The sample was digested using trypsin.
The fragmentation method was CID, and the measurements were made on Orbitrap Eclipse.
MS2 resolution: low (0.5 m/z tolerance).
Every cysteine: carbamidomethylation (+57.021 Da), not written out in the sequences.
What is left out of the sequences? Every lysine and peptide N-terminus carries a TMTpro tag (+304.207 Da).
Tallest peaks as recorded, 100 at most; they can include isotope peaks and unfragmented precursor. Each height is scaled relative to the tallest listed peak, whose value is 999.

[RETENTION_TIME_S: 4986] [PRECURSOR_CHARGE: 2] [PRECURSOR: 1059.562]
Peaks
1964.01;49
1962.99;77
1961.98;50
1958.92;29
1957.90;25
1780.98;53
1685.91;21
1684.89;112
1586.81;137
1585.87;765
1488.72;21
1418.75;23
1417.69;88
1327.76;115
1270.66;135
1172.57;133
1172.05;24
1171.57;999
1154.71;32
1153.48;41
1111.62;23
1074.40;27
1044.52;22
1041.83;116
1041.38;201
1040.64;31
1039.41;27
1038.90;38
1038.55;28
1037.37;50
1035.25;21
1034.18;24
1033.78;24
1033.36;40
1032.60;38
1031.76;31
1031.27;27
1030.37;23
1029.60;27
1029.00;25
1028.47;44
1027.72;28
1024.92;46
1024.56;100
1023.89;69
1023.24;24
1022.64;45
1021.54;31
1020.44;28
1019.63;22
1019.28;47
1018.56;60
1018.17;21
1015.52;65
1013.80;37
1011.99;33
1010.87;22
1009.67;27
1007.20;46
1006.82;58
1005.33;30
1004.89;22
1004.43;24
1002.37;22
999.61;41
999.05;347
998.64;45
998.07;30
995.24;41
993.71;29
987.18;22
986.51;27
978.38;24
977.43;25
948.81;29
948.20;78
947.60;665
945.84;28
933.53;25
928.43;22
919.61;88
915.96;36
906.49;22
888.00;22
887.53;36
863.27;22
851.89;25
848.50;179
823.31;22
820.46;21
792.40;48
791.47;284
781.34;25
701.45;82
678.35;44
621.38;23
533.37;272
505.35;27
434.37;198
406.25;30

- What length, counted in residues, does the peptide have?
  It has 17 residues.

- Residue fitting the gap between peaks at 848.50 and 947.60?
  Between the peaks lies a gap of 99.10, matching valine (V), for which the residue mass is 99.07.

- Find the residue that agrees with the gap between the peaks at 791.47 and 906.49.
  A residue mass of 115.03, that of aspartate (D), matches the observed gap of 115.02.

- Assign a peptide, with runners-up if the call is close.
  #1 EVPAFVPPADLGPGEYR (very high)

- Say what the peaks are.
  y5+: 621.38
y6+ +G: 678.35
y7+ +L: 791.47
y8+ +D: 906.49
y9+ +A: 977.43
y11+ +PP: 1171.57
y12+ +V: 1270.66
y13+ +F: 1417.69
y14+ +A: 1488.72
y15+ +P: 1585.87
y16+ +V: 1684.89
b1+ +E: 434.37
b2+ +V: 533.37
b4+ +PA: 701.45
b5+ +F: 848.50
b6+ +V: 947.60
b10+: 1327.76
b15+: 1780.98
a1+: 406.25
a2+: 505.35
a5+: 820.46
a6+: 919.61
y7+ iso1: 792.40
y13+ iso1: 1418.75
y15+ iso1: 1586.81
y16+ iso1: 1685.91

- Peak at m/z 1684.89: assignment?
  The identity of the m/z 1684.89 peak is y16+: the last 16 residues (VPAFVPPADLGPGEYR), charge 1+.